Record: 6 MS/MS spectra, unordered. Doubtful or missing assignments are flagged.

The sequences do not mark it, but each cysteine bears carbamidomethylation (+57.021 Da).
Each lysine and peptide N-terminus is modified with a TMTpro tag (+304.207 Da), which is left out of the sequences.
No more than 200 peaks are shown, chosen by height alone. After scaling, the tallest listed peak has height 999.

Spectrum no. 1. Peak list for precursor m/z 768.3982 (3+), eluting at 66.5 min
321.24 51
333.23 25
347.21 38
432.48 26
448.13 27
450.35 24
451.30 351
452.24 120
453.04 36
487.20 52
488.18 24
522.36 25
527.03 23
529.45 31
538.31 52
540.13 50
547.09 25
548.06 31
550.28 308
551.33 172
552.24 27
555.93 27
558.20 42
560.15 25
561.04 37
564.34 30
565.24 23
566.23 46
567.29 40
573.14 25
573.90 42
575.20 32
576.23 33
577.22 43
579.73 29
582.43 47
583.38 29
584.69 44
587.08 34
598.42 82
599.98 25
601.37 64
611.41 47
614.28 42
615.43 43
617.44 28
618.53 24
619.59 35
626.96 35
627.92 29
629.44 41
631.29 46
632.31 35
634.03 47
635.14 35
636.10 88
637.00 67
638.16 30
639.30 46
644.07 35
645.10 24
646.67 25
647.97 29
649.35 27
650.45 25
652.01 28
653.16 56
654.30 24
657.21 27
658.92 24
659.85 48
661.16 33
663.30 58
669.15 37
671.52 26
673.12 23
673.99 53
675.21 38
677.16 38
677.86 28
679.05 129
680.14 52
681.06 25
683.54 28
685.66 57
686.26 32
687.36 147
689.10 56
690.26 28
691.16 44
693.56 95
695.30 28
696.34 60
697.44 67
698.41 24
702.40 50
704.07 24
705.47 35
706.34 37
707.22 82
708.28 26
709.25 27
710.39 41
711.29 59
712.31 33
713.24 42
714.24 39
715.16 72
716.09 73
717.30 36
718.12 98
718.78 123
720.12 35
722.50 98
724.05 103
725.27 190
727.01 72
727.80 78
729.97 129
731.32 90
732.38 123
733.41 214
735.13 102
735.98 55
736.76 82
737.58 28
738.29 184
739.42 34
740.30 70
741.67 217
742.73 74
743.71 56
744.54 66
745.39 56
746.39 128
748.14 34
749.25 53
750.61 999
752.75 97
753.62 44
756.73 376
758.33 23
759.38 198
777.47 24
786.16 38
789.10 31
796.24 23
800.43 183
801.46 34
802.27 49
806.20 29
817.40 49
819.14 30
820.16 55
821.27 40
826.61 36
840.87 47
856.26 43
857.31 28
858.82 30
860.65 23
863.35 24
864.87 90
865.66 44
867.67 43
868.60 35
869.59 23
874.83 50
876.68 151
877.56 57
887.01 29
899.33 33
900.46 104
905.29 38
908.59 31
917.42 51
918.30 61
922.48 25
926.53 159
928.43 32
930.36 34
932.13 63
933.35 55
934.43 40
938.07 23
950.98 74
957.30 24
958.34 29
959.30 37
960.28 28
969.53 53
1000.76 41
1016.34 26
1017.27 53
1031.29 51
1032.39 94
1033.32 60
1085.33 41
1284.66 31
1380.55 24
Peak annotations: none made
Top candidate: unidentified

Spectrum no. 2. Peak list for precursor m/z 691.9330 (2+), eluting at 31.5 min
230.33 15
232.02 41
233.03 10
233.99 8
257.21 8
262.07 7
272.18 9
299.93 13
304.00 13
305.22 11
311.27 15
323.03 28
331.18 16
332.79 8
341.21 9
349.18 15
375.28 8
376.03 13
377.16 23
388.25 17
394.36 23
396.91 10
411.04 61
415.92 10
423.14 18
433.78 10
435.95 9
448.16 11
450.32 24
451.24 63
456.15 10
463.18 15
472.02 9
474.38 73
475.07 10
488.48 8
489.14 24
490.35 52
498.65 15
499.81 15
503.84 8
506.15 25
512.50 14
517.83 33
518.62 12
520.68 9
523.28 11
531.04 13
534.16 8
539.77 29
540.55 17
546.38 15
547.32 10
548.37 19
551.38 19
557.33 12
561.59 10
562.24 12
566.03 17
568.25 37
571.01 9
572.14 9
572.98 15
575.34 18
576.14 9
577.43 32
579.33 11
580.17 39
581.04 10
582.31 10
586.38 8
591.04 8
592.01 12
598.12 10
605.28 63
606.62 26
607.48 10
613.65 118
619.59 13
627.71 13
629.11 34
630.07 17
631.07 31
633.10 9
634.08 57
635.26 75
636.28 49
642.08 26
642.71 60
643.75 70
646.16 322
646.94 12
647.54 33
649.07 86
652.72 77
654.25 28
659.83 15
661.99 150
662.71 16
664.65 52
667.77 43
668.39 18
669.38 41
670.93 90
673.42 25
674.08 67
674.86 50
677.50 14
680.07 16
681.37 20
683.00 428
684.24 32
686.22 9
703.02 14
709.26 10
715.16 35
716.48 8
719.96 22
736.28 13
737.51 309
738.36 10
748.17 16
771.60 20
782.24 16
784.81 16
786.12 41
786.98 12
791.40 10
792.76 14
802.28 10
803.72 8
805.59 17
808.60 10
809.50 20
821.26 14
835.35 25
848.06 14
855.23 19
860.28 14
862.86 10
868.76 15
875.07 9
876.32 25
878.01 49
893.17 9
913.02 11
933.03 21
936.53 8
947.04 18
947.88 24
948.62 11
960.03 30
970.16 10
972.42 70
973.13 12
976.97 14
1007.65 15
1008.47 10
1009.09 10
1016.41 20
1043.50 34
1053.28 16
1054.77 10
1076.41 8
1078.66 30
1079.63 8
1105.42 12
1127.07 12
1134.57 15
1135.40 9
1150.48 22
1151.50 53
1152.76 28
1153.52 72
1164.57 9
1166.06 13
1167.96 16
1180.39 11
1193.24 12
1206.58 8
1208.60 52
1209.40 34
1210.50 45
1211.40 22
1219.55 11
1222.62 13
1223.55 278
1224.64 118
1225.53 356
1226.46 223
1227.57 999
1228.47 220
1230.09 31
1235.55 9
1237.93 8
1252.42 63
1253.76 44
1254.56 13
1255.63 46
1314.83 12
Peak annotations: none made
Top candidate: not identified

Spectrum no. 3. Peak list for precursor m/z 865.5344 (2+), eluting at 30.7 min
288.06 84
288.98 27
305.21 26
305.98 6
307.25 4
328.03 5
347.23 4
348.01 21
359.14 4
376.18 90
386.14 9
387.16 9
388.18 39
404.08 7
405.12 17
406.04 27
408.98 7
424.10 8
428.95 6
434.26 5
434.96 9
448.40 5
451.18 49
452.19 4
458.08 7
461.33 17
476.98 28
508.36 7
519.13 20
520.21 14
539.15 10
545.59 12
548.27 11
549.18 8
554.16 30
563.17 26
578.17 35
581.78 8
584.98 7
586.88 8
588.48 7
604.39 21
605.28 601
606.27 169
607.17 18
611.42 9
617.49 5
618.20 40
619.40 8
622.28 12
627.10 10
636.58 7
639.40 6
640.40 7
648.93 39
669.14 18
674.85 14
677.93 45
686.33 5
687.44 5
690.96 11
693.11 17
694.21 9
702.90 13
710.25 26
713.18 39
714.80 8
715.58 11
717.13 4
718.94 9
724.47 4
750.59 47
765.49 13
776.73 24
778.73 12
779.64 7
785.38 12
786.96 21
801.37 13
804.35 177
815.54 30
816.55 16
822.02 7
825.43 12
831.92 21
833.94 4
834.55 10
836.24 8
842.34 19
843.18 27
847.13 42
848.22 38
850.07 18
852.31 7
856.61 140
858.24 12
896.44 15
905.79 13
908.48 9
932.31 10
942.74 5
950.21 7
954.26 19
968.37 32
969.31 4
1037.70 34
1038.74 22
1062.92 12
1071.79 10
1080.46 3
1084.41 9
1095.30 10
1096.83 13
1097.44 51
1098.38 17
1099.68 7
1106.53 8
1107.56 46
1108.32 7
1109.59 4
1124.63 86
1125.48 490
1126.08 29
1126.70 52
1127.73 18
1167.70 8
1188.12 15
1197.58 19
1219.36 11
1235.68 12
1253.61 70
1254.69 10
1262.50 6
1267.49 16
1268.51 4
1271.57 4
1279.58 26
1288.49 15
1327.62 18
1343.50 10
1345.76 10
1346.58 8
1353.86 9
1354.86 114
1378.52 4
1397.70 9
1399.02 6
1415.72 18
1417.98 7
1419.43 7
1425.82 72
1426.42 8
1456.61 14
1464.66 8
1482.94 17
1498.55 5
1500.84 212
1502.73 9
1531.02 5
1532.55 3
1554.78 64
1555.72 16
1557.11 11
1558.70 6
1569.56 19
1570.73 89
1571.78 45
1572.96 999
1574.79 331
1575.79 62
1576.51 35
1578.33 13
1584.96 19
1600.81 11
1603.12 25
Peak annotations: y1 +K 451.18; y3 +PG 605.28; y4 +K 1037.70; y5 +S 1124.63; y6 +E 1253.61; y7 +T 1354.86; y7(2+) 677.93; b1 +A 376.18; b3 +TE 606.27; b5 +SK 1125.48; b7 +PG 1279.58; a3 578.17; parent-H2O(2+) 856.61; y1 M+1 452.19; b3 M+1 607.17; y4 M+1 1038.74; y6 M+1 1254.69
Top candidate: ATESKPGK
Certainty: 75%
Lower-ranked matches: anything else 25%

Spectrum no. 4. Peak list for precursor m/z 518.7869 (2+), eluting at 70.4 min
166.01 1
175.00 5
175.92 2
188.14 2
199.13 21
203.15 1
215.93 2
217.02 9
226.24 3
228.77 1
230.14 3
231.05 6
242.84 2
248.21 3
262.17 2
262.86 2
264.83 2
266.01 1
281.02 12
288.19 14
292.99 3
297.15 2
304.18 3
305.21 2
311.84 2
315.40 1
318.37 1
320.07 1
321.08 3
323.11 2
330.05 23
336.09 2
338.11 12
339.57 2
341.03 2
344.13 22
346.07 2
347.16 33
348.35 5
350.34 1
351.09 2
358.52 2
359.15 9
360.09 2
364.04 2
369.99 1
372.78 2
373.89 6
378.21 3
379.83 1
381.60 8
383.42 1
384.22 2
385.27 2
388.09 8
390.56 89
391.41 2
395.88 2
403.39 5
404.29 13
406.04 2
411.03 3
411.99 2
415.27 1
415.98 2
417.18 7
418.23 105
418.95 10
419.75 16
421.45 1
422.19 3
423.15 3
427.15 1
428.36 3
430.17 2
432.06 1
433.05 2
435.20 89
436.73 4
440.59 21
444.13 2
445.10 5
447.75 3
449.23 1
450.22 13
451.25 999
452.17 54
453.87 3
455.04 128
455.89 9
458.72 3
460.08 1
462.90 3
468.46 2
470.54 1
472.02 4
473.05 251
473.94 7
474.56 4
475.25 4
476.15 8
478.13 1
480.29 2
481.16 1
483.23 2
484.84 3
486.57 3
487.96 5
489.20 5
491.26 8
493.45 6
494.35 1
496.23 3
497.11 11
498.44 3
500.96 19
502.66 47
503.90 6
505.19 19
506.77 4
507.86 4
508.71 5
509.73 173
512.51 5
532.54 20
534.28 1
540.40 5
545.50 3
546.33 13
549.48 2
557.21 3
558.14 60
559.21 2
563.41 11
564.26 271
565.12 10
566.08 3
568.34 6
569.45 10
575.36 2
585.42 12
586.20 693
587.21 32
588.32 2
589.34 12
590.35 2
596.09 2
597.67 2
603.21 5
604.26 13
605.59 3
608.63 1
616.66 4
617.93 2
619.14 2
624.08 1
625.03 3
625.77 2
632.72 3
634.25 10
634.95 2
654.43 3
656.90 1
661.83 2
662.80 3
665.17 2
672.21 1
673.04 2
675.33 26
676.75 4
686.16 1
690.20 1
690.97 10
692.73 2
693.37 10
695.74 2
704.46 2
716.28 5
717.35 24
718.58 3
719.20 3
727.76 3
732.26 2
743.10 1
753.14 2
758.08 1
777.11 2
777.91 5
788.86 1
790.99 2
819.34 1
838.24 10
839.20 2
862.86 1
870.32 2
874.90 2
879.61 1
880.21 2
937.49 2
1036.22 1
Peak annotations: none made
Top candidate: not identified

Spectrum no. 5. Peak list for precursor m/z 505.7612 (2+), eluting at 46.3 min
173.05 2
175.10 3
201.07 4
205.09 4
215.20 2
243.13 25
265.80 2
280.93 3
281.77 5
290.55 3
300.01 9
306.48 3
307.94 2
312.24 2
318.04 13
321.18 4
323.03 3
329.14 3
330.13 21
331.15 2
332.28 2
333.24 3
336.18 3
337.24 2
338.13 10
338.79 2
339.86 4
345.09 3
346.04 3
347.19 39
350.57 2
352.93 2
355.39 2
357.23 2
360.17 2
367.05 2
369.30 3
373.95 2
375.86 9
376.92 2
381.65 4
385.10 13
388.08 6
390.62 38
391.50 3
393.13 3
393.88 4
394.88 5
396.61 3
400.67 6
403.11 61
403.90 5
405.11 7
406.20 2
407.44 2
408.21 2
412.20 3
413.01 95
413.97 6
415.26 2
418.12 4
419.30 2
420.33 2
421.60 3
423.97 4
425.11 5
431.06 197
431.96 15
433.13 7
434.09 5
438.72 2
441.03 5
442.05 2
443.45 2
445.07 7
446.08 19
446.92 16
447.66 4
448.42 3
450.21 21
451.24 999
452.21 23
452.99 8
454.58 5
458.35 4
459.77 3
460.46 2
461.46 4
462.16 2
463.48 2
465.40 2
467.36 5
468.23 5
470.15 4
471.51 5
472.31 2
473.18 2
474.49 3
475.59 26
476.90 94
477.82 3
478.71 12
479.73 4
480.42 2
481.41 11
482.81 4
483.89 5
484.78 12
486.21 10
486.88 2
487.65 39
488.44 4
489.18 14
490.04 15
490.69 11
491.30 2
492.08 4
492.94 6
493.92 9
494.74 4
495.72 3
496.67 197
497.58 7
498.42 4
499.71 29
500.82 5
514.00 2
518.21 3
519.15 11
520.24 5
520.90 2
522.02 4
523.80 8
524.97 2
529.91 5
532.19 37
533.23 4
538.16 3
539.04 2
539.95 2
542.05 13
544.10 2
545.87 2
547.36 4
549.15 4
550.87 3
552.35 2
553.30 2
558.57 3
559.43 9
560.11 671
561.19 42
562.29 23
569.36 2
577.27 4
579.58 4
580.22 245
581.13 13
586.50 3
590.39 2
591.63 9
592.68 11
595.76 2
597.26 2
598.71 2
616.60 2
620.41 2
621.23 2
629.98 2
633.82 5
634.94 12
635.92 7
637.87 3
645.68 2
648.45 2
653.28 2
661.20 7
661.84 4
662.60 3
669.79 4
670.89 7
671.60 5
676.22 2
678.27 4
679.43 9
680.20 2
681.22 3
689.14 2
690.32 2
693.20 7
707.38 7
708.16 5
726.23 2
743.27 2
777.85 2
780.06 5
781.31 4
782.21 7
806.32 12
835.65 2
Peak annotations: none made
Top candidate: no reliable match

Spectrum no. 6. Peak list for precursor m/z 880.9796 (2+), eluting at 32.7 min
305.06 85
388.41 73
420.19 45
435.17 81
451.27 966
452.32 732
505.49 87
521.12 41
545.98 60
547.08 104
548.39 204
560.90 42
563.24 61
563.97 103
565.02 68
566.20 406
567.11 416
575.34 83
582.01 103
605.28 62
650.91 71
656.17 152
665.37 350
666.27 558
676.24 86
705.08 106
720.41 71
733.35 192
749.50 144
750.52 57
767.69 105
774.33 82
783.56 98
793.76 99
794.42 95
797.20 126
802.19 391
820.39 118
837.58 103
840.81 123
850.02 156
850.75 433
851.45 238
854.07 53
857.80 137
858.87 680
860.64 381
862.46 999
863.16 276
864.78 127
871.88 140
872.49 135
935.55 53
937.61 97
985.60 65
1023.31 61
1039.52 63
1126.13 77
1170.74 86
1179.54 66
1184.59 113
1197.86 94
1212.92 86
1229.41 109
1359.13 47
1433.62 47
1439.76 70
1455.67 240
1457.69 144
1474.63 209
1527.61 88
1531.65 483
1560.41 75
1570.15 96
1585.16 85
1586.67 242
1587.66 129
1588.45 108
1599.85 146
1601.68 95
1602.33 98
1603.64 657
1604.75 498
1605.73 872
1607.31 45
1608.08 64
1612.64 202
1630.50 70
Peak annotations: none made
Top candidate: unknown

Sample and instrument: Sample: Homo sapiens. The study asks how extracellular matrix remodelling in heart failure changes the RNA-binding protein hnRNPC, its localisation to the sarcomeric Z-disk, and alternative splicing. The proteomics part uses hnRNPC immunoprecipitation and TMT-labelled quantitative proteomics. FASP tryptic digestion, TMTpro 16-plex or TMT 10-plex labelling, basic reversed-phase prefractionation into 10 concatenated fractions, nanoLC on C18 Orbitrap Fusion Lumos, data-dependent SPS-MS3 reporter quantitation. The protease used was trypsin. Mass spectrometer: Orbitrap Fusion Lumos. Fragmentation method: CID. Fragments were measured at unit resolution, so match them within 0.5 m/z.